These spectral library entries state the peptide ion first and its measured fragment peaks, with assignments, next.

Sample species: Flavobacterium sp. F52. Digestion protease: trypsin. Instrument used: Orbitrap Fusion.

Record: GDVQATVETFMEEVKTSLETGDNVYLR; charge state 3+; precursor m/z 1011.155
• 1005.815 / 100 (prec-NH3+++ isotope)
• 1281.620 / 78
• 572.266 / 49 (b6+)
• 1230.597 / 43 (y21++)
• 1005.485 / 39 (prec-NH3+++)
• 653.322 / 38 (b7-H2O+)
• 1181.568 / 34 (y20++ isotope)
• 992.993 / 30
• 1048.504 / 30 (b10+)
• 1316.648 / 26 (y23++)
• 955.129 / 25
• 824.428 / 23
• 1181.069 / 22 (y20++)
• 748.387 / 21 (y13++)
• 1066.524 / 21 (y9+)
• 993.481 / 21
• 471.226 / 20 (b5+)
• 976.846 / 20
• 1232.101 / 20
• 1116.547 / 19 (y19++)
• 911.470 / 19
• 834.773 / 18
• 921.770 / 17
• 638.303 / 17
• 1001.201 / 17
• 921.114 / 17
• 733.828 / 17
• 914.789 / 17
• 997.023 / 17
• 1061.041 / 17
• 1005.743 / 16
• 1014.028 / 16
• 918.111 / 16
• 977.462 / 16
• 935.440 / 15
• 1012.858 / 15
• 1013.827 / 15
• 937.472 / 15 (y8+)
• 1002.579 / 15
• 1095.024 / 15
• 243.129 / 14
• 954.134 / 14
• 1098.520 / 14 (b20++)
• 1023.125 / 14
• 573.280 / 14
• 1132.231 / 14
• 862.428 / 14
• 1258.633 / 14
• 544.268 / 13
• 996.475 / 13
• 1020.135 / 13
• 974.965 / 13 (b18-NH3++)
• 1014.264 / 13
• 1094.737 / 13
• 1174.553 / 13
• 873.469 / 13
• 1251.151 / 13
• 920.794 / 12
• 1173.559 / 12
• 1225.249 / 12
• 1267.602 / 12
• 799.855 / 12
• 1281.133 / 12 (y22++)
• 1434.226 / 12
• 938.834 / 12
• 1032.890 / 12
• 590.301 / 11 (y10++)
• 897.953 / 11
• 1172.057 / 11 (y20-H2O++)
• 1187.661 / 11
• 1382.675 / 11
• 671.356 / 11
• 993.803 / 11
• 783.369 / 10
• 901.450 / 10
• 550.345 / 10 (y4+)
• 1013.305 / 10
• 695.790 / 10
• 801.381 / 10
• 991.194 / 10
• 1337.651 / 10
• 946.481 / 10
• 1077.546 / 10
• 832.896 / 9 (b15++)
• 892.126 / 9
• 918.961 / 9
• 430.267 / 9 (KTSL internal)
• 1373.669 / 9
• 867.415 / 9
• 915.107 / 9
• 933.150 / 8
• 986.373 / 8
• 992.491 / 8 (y17++)
• 905.480 / 8
• 1069.515 / 8
• 1014.872 / 8
• 1039.241 / 8
• 1048.991 / 8
• 424.255 / 7
• 542.341 / 7
Confidence in the match: 99%

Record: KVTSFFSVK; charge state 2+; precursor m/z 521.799
• 815.426 / 100 (y7+)
• 914.495 / 46 (y8+)
• 513.286 / 25 (prec-NH3++)
• 714.378 / 20 (y6+)
• 818.381 / 15
• 514.246 / 15
• 797.416 / 12 (b7+)
• 675.371 / 12
• 627.344 / 11 (y5+)
• 651.312 / 8
• 562.258 / 8
• 480.281 / 8 (y4+)
• 554.782 / 8
• 366.181 / 7
• 888.478 / 7
• 318.694 / 7
• 776.394 / 7
• 719.415 / 6
• 504.280 / 6
• 333.212 / 6 (y3+)
• 702.420 / 6
• 514.738 / 6
• 589.298 / 5
• 779.402 / 5 (b7-H2O+)
• 889.470 / 5
• 493.233 / 5
• 589.318 / 5
• 664.375 / 5
• 525.239 / 5
• 512.794 / 4 (prec-H2O++)
• 508.247 / 4
• 780.393 / 4 (b7-NH3+)
• 439.758 / 4
• 440.715 / 4
• 309.158 / 4
• 896.485 / 4 (b8+)
• 568.765 / 4
• 710.388 / 4 (b6+)
• 271.138 / 4
• 417.214 / 4
• 570.250 / 4
• 469.216 / 4
• 551.288 / 4
• 575.294 / 3
• 397.714 / 3
• 546.277 / 3
• 572.347 / 3
• 515.618 / 3
• 504.238 / 3
• 579.252 / 3
• 559.755 / 3
• 606.336 / 3
• 397.213 / 3
• 513.737 / 3
• 400.223 / 3
• 462.203 / 3
• 336.162 / 3
• 554.294 / 3
• 477.222 / 3
• 598.305 / 3
• 399.719 / 3
• 486.238 / 3
• 771.402 / 3
• 484.733 / 3
• 557.284 / 3
• 557.301 / 3
• 563.312 / 3 (b5+)
• 513.240 / 3
• 507.224 / 3
• 545.784 / 3
• 685.348 / 3
• 459.269 / 3
• 500.725 / 3
• 544.251 / 2
• 624.819 / 2
• 389.202 / 2
• 503.786 / 2
• 557.272 / 2
• 552.252 / 2
• 793.442 / 2
• 351.616 / 2
• 454.257 / 2
• 569.282 / 2
• 459.244 / 2
• 284.178 / 2
• 565.295 / 2
• 676.345 / 2
• 774.426 / 2
• 486.261 / 2
• 500.237 / 2
• 633.295 / 2
• 696.365 / 2 (y6-H2O+)
• 465.243 / 2
• 459.232 / 2
• 483.225 / 2 (TSFF internal)
• 617.316 / 2
• 670.328 / 2
• 726.313 / 2
• 554.303 / 2
• 272.093 / 2
Confidence in the match: 99%

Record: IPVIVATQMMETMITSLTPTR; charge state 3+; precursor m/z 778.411
• 775.429 / 100 (y7+)
• 674.384 / 44 (y6+)
• 648.838 / 31
• 474.264 / 29 (y4+)
• 658.345 / 27
• 953.545 / 23 (b9+)
• 657.838 / 17
• 379.233 / 17
• 373.221 / 16 (y3+)
• 773.076 / 16
• 888.513 / 15 (y8+)
• 822.504 / 14 (b8+)
• 587.347 / 13 (y5+)
• 831.427 / 12
• 362.139 / 11 (MET internal)
• 715.430 / 11
• 643.842 / 11
• 714.862 / 10
• 636.338 / 10
• 543.297 / 9
• 944.539 / 9
• 865.939 / 9
• 890.506 / 9
• 943.548 / 8
• 780.409 / 8
• 608.320 / 8
• 280.166 / 8
• 449.154 / 8
• 510.276 / 8 (y9++)
• 772.424 / 8 (prec-H2O+++)
• 542.798 / 8
• 757.429 / 7 (y7-H2O+)
• 602.356 / 7
• 636.818 / 7
• 1120.590 / 7 (y10+)
• 1019.557 / 7 (y9+)
• 714.355 / 6
• 821.424 / 6
• 593.404 / 6 (b6+)
• 402.750 / 6
• 242.151 / 6
• 1054.532 / 5
• 437.250 / 5
• 923.002 / 5
• 423.294 / 5 (b4+)
• 583.320 / 5
• 615.348 / 5
• 734.720 / 5
• 619.821 / 5
• 439.285 / 5
• 714.415 / 5
• 772.735 / 5 (prec-NH3+++)
• 261.091 / 5
• 672.383 / 4
• 830.933 / 4
• 565.816 / 4
• 621.833 / 4
• 807.479 / 4
• 635.330 / 4
• 316.141 / 4
• 522.356 / 4 (b5+)
• 425.243 / 4
• 601.301 / 4
• 818.448 / 4
• 877.539 / 4
• 1096.475 / 4
• 716.250 / 4
• 308.160 / 4
• 656.341 / 4
• 737.311 / 4
• 477.146 / 4
• 520.188 / 4 (QMME internal)
• 607.812 / 4
• 932.519 / 4
• 402.182 / 4
• 658.395 / 4
• 717.428 / 4
• 830.527 / 4
• 397.247 / 3
• 423.216 / 3
• 477.280 / 3
• 521.210 / 3
• 874.439 / 3
• 912.980 / 3
• 500.248 / 3
• 712.911 / 3
• 787.498 / 3
• 676.438 / 3 (b7-H2O+)
• 682.853 / 3
• 791.437 / 3
• 870.493 / 3 (y8-H2O+)
• 409.231 / 3
• 472.228 / 3
• 657.368 / 3 (y6-NH3+)
• 721.858 / 3
• 740.363 / 3
• 829.517 / 3
• 1132.635 / 3
• 241.122 / 3
• 619.326 / 3
Confidence in the match: 99%